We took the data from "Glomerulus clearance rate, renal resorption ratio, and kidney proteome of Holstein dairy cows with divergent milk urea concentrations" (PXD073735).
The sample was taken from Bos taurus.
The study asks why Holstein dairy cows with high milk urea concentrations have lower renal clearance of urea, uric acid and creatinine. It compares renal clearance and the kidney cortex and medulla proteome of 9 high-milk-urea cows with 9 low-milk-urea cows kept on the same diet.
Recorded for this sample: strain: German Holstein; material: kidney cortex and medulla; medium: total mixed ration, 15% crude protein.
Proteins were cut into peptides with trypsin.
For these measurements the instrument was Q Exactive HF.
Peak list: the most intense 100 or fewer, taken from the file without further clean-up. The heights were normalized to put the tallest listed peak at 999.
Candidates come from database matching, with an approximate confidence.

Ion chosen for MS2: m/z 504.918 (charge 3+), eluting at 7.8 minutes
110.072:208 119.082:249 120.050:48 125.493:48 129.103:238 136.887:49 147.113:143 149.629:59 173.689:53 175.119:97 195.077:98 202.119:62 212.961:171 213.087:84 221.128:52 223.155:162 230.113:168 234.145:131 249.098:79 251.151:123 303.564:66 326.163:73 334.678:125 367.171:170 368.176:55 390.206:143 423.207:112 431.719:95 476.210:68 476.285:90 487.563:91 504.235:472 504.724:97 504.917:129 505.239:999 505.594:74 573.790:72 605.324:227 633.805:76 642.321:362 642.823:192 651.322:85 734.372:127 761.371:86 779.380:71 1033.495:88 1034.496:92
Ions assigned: 147.113 y1 | 234.145 y2 | 476.285 y4 | 605.324 y5 | 734.372 y6 | 431.719 y7^2+ | 1033.495 y9 | 573.790 y10^2+ | 642.321 y11^2+ | 230.113 b2 | 367.171 b3 | 651.322 b6 | 326.163 b6^2+ | 779.380 b7 | 129.103 y1-18 | 423.207 y7-17^2+ | 633.805 y11-17^2+ | 213.087 b2-17 | 761.371 b7-18 | 202.119 a2 | 504.917 precursor^3+ | 223.155 int. HI-28 | 251.151 int. HI | 110.072 immonium H | 368.176 b3 isotope | 642.823 y11^2+ isotope | 1034.496 y9 isotope
Putative peptide: TQHIGNQEENKSK
How sure: 99%
Elemental formula: C61H101N21O24
Theoretical neutral mass: 1511.7328 Da
Matched intensity: 53%
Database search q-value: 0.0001
Organism: Bos taurus
Observed mass: 1511.732 Da